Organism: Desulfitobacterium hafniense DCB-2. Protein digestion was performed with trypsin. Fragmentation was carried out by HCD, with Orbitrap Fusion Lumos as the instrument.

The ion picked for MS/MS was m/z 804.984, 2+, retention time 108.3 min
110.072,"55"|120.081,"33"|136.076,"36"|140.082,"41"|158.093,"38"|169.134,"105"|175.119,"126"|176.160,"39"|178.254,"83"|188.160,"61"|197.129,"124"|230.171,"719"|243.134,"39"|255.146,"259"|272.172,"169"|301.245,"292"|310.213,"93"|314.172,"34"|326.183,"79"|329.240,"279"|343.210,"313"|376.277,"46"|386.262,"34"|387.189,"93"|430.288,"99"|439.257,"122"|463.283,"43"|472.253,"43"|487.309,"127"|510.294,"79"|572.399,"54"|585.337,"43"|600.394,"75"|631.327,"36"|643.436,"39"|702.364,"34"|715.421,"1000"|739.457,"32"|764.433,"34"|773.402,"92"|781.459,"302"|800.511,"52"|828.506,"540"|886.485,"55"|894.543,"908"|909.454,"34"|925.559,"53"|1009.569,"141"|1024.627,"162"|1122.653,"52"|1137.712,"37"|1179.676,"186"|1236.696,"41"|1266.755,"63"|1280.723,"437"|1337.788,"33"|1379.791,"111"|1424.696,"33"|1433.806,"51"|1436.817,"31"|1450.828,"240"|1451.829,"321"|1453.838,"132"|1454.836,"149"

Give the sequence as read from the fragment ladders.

A precursor at m/z 804.984 with charge 2+ means a neutral mass of 1607.953 Da.

y fragments, read from the C-terminus, starting with one water and one proton (19.018):
y1 175.119: +156.101 = R
y2 272.172: +97.053 = P
y3 343.210: +71.038 = A
y4 472.253: +129.043 = E
y5 585.337: +113.084 = L/I
y7 781.459: +196.122 = a gap that could be P + V
y8 894.543: +113.084 = L/I
y9 1009.569: +115.026 = D
y10 1122.653: +113.084 = L/I
y11 1179.676: +57.023 = G
y12 1280.723: +101.047 = T
Last y -> MH+ (whole peptide): 328.24 = V with the terminal +229.16

b series read N-terminus first; origin at a proton (1.007):
b1 329.240: +328.233 = V with the terminal +229.16
b2 430.288: +101.048 = T
b3 487.309: +57.021 = G
b4 600.394: +113.085 = L/I
b5 715.421: +115.027 = D
b6 828.506: +113.085 = L/I
b7 925.559: +97.053 = P
b8 1024.627: +99.068 = V
b9 1137.712: +113.085 = L/I
b10 1266.755: +129.043 = E
b11 1337.788: +71.033 = A
What is left from the last b ion to MH+ less water: 253.16 = a gap that could be P + R

Peptide matched to the spectrum: [+229.1629]-VTGLDIPVLEAPR, computed mass 1607.945 Da. The steps do not tell L from I, so the letters chosen there are not shown by the ladders.

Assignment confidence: high
Annotated peaks: 175.119 [y(1)], 272.172 [y(2)], 343.210 [y(3)], 472.253 [y(4)], 585.337 [y(5)], 781.459 [y(7)], 894.543 [y(8)], 1009.569 [y(9)], 1122.653 [y(10)], 1179.676 [y(11)], 1280.723 [y(12)], 329.240 [b(1)], 430.288 [b(2)], 487.309 [b(3)], 600.394 [b(4)], 715.421 [b(5)], 828.506 [b(6)], 925.559 [b(7)], 1024.627 [b(8)], 1137.712 [b(9)], 1266.755 [b(10)], 1337.788 [b(11)], 158.093 [y(1)-NH3], 255.146 [y(2)-NH3], 326.183 [y(3)-NH3], 764.433 [y(7)-NH3], 301.245 [a(1)], 572.399 [a(4)], 800.511 [a(6)], 169.134 [PV-CO internal], 197.129 [PV internal], 243.134 [LE internal], 310.213 [IPV internal], 314.172 [LEA internal], 387.189 [TGLD internal], 439.257 [LDIP internal], 510.294 [PVLEA internal], 230.171 [intact tag]